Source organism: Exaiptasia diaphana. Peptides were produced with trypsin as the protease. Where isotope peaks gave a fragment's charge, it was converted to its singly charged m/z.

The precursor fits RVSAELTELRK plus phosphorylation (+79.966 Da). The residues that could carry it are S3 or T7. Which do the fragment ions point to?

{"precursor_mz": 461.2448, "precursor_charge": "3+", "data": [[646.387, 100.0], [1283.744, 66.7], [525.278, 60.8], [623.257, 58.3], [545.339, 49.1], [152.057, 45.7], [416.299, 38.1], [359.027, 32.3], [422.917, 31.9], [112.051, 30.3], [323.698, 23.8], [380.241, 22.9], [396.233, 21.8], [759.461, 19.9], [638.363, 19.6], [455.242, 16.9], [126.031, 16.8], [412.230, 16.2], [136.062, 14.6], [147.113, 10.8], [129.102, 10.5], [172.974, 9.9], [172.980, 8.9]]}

The modified residue is S3: RVS(ph)AELTELRK. S3, not T7, is consistent with y5++ at 323.698, b5 at 623.257 and y5 at 646.387.

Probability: 0.99
Peak identities:
- 129.10: y1-H2O
- 147.11: y1
- 323.70: y5++
- 380.24: y6++
- 396.23: b4-H3PO4
- 416.30: y3
- 455.24: p-H2O+++
- 525.28: b5-H3PO4
- 545.34: y4
- 623.26: b5
- 638.36: b6-H3PO4
- 646.39: y5